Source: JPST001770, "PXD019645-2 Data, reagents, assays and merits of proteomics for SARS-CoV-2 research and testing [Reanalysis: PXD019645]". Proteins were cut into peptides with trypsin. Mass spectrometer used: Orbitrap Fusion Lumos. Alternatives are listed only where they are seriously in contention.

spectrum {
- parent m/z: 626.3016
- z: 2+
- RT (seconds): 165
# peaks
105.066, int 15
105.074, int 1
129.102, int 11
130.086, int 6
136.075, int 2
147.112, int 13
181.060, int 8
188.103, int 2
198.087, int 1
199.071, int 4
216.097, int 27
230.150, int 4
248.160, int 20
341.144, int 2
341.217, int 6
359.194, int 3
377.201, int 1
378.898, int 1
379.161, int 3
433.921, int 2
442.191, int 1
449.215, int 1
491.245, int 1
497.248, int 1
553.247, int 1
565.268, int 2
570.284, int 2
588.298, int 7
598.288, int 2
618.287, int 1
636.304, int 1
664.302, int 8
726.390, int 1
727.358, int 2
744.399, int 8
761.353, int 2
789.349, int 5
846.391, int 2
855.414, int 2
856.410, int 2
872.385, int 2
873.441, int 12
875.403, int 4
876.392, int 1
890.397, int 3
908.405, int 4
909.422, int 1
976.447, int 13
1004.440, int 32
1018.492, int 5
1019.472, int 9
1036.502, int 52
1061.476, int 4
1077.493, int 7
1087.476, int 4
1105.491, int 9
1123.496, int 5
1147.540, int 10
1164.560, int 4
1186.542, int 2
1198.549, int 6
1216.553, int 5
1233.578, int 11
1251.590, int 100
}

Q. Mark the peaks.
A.
147.11: y1
248.16: y2
377.20: y3
491.25: y4
588.30: y5
744.40: y6
873.44: y7
1036.50: y8
1164.56: y9
216.10: b2
379.16: b3
664.30: b5
761.35: b6
875.40: b7
1004.44: b8
1105.49: b9
553.25: b9 2+
129.10: y1-H2O
130.09: y1-NH3
230.15: y2-H2O
359.19: y3-H2O
570.28: y5-H2O
726.39: y6-H2O
856.41: y7-NH3
1018.49: y8-H2O
1019.47: y8-NH3
1147.54: y9-NH3
198.09: b2-H2O
199.07: b2-NH3
1087.48: b9-H2O
188.10: a2
636.30: a5
976.45: a8
1077.49: a9
1251.59: prec
341.14: int. PNE
442.19: int. PNET
449.22: int. YER
497.25: int. ERPN
136.08: imm. Y

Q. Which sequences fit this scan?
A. SQYERPNETK
Estimated confidence: very strong